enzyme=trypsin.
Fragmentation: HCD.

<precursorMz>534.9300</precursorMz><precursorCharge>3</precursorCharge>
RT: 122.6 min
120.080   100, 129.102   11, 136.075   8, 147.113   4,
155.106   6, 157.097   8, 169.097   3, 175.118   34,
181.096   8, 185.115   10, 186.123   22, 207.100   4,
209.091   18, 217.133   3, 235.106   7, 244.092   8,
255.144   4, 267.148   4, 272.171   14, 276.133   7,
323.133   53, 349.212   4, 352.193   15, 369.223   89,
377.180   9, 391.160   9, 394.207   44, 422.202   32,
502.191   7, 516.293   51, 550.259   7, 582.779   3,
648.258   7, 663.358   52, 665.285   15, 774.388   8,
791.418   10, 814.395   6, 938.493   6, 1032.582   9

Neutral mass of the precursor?
That works out to 1601.768 Da: (m/z − 1.00728) × 3.

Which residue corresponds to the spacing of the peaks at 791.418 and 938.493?
The difference is 147.075, which corresponds to phenylalanine (F), residue mass 147.068.

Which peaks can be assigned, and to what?
120.080 → immonium F
175.118 → y1
181.096 → a2
185.115 → y3++
209.091 → b2
244.092 → int QD
255.144 → y2-NH3
272.171 → y2
276.133 → int FQ
323.133 → b3
352.193 → y3-NH3
369.223 → y3
391.160 → int QDF
394.207 → a4
422.202 → b4
516.293 → y4
550.259 → b5
582.779 → y9-NH3++
648.258 → b6-NH3
663.358 → y5
665.285 → b6
774.388 → y6-NH3
791.418 → y6
938.493 → y7

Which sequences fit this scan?
(-17.03)-QPNVQDFQFFPPR
Match probability: 0.90
Close rivals: none found

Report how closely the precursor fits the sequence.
+3.4 ppm, based on a calculated m/z of 534.9282.

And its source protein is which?
SWI/SNF-related matrix-associated actin-dependent regulator of chromatin subfamily A member 5 (SMARCA5, O60264), residues 768 to 780 (not unique: other genes encoding it, 1).

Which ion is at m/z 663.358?
Ion: y5. m/z: 663.358. Corresponds to the last 5 residues (FFPPR), charge 1+.